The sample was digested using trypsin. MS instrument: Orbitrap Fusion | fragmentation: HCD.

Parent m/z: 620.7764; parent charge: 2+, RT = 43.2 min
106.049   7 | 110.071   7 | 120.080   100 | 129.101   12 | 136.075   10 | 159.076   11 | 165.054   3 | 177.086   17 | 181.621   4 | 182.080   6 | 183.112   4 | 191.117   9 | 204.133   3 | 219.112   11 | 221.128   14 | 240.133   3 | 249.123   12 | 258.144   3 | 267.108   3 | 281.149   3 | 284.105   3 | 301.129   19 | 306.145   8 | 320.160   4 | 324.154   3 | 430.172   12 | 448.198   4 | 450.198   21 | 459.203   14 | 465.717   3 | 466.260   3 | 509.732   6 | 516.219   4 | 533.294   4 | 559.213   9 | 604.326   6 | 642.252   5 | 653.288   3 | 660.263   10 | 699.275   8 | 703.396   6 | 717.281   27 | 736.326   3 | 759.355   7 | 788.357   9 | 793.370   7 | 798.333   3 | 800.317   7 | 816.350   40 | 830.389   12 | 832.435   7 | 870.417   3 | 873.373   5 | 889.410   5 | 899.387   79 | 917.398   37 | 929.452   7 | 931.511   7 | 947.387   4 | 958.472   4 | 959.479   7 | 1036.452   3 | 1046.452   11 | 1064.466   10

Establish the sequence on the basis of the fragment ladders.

Taking the precursor at m/z 620.7764 with its charge of 2+, we get a neutral mass of 1239.538 Da.

y series read C-terminus first; origin at water plus a proton (19.018):
y1 106.049: +87.031 = S
y2 177.086: +71.037 = A
y3 324.154: +147.068 = F
Going from the last y ion to the whole peptide (MH+): 916.39 = an unresolved gap

Beginning at a proton (1.007), read the b ions from the N-terminus:
b2 301.129: +300.122 = a gap that could be H + Y, or N + W
b3 430.172: +129.043 = E
b4 559.213: +129.041 = E
b5 660.263: +101.050 = T
b6 717.281: +57.018 = G
b7 816.350: +99.069 = V
b8 917.398: +101.048 = T
b9 1064.466: +147.068 = F
Subtract the last b ion from the whole peptide (MH+, less water): 158.07 = a gap that could be A + S, or G + T

Combined: <gap 300.122>EETGVTFAS. These steps give only the mass of each gap.

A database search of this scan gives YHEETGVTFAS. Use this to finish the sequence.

The gap of 300.122 is YH, calculated 300.122.
The whole peptide comes to 1239.541 Da, against 1239.538 measured.

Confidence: high, 99%
Fragment matches: y1 (106.049); H immonium (110.071); F immonium (120.080); Y immonium (136.075); y2-H2O (159.076); y2 (177.086); FA-CO internal (191.117); FA internal (219.112); TF-CO internal (221.128); TGV-H2O internal (240.133); TF internal (249.123); TGV internal (258.144); HE internal (267.108); b2 (301.129); y3-H2O (306.145); TFA internal (320.160); y3 (324.154); b3 (430.172); b8-H2O²⁺ (450.198); b8²⁺ (459.203); b4 (559.213); b5-H2O (642.252); b5 (660.263); b6-H2O (699.275); b6 (717.281); a7 (788.357); y8-H2O (793.370); b7-H2O (798.333); b7 (816.350); b8-H2O (899.387); b8 (917.398); b9-H2O (1046.452); b9 (1064.466)